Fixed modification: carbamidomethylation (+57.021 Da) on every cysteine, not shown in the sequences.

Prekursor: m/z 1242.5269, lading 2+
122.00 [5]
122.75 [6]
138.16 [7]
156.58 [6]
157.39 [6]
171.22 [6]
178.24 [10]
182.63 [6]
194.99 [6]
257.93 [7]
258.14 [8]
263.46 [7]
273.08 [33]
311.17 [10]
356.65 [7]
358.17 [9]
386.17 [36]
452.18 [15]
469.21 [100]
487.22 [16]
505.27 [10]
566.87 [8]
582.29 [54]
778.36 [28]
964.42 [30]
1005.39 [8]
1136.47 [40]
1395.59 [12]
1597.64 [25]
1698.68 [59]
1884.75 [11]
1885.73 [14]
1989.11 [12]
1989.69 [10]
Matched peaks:
b(4)-H2O 469.21
y(16) 1698.68
b(5)-H2O 582.29
y(11) 1136.47
b(3) 386.17
b(2) 273.08
y(9) 964.42
y(7) 778.36
y(15) 1597.64
b(4) 487.22
y(13) 1395.59
y(17) 1884.75
y(4) 505.27
a(3) 358.17
y(2)-NH3 258.14
Best match: (carb)-DNLTLWTSDMQGDGESGETEQK (85%); something else (15%)
Calculated monoisotopic mass: 2483.0394 Da
Precursor error: -0.1 ppm
Matched intensity: 75%
Order taken from the database: D1-N2, S8-D9, M10-Q11, G12-D13, G14-E15, S16-E18, T19-K22

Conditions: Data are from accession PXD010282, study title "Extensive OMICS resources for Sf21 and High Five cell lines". Organisms in this study: Spodoptera frugiperda and Trichoplusia ni. Experimental condition: strain: High Five; material: cells; extract: tryptic peptides, high pH reversed-phase prefractionated; method: MaxQuant Andromeda peak list, HCD FTMS. Proteolysis was carried out with trypsin. The software merged each recognised isotope cluster into one peak at charge 1.